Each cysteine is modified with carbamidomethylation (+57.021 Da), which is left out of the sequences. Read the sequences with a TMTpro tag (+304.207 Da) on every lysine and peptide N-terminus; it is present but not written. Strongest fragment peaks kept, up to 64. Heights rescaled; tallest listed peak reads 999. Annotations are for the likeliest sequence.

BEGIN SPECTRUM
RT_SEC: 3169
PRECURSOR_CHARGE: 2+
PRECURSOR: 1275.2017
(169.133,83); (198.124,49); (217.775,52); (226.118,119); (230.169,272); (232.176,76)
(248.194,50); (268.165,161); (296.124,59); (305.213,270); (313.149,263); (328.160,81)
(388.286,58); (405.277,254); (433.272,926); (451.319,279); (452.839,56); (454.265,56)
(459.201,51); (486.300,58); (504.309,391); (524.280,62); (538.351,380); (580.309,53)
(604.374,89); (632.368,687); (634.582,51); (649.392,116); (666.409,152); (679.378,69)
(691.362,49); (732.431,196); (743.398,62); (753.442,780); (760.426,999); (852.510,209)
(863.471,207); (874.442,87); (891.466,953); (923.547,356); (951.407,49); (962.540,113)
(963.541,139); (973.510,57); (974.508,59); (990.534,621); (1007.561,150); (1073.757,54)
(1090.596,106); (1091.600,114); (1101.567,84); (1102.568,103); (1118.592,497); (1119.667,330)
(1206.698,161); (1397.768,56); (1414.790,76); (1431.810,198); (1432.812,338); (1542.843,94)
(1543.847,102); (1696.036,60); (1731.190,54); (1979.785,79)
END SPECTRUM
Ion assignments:
y_1 +K: 451.319
y_2 +S: 538.351
y_3 +Q: 666.409
y_4 +S: 753.442
y_5 +V: 852.510
y_6 +A: 923.547
y_8 +PV: 1119.667
y_9 +S: 1206.698
y_11 +PQ: 1431.810
b_1 +Q: 433.272
b_2 +A: 504.309
b_3 +Q: 632.368
b_4 +Q: 760.426
b_5 +M: 891.466
b_6 +V: 990.534
b_7 +Q: 1118.592
y_11-NH3: 1414.790
y_12-NH3: 1542.843
b_2-H2O: 486.300
b_4-NH3: 743.398
b_5-NH3: 874.442
b_6-NH3: 973.510
b_7-NH3: 1101.567
a_1: 405.277
a_3: 604.374
a_4: 732.431
a_5: 863.471
a_6: 962.540
a_7: 1090.596
internal QP-CO: 198.124
internal QP: 226.118
internal PVA: 268.165
internal PQS: 313.149
internal AQQ: 328.160
internal PVAVS: 454.265
internal AQQM: 459.201
internal PQSPVA: 580.309
tag ion: 305.213
b_6-NH3 M+1: 974.508
a_7 M+1: 1091.600
b_7-NH3 M+1: 1102.568
y_11 M+1: 1432.812
y_12-NH3 M+1: 1543.847
Candidate sequences: {"QAQQMVQPQSPVAVSQSK": "99%"}
Formula: C97[13C]14H187N27[15N]4O34S
Monoisotopic mass: 2548.3929 Da
Precursor mass error: -1.6 ppm
Matched intensity: 87%
Backbone bonds with an ion: 15 of 17
Observed mass: 2548.389 Da
Stretches of unproven order: P8-Q9, P11-V12

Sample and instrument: The sample originates from Homo sapiens. Sample details: strain: IMR-90; material: lung fibroblast culture supernatant (secretome); method: TMT multiplexed, Orbitrap Fusion Lumos; extract: tryptic peptides. The protease here was trypsin.